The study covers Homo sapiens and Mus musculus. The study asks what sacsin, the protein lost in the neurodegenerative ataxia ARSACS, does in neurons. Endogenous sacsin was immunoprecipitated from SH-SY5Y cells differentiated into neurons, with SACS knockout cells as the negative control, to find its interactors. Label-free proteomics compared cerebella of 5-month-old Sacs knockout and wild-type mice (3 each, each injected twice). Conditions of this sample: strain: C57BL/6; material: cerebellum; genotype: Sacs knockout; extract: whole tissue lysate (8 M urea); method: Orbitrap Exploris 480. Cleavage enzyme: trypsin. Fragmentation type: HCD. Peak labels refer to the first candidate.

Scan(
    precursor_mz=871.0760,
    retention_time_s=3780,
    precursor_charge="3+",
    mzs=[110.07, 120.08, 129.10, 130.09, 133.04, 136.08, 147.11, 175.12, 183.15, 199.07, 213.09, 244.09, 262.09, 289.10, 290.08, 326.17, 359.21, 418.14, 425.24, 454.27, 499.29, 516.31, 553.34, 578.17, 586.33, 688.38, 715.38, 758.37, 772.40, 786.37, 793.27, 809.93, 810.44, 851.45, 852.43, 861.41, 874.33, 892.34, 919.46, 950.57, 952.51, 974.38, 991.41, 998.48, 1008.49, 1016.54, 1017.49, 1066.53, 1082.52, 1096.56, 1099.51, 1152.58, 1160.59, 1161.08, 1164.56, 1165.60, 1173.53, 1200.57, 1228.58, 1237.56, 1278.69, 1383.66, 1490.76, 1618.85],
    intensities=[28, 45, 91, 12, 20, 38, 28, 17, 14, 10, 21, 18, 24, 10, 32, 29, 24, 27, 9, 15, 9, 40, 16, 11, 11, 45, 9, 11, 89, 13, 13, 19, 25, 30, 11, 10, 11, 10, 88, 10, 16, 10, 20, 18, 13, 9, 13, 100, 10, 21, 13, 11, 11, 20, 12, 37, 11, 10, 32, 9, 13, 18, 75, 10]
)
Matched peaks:
  120.08 immonium F
  129.10 y1-H2O
  130.09 y1-NH3
  136.08 immonium Y
  147.11 y1
  326.17 internal PID
  499.29 y4-NH3
  516.31 y4
  688.38 b6
  851.45 b7
  998.48 b8
  1082.52 b9-NH3
  1099.51 b9
  1173.53 y9
  1200.57 a10
  1228.58 b10
  1383.66 y11
Peptide call: RGFEVVYM[Oxidation]TEPIDEYC[Trioxidation]VQQLK (prob. 0.35)
Observed mass: 2610.206 Da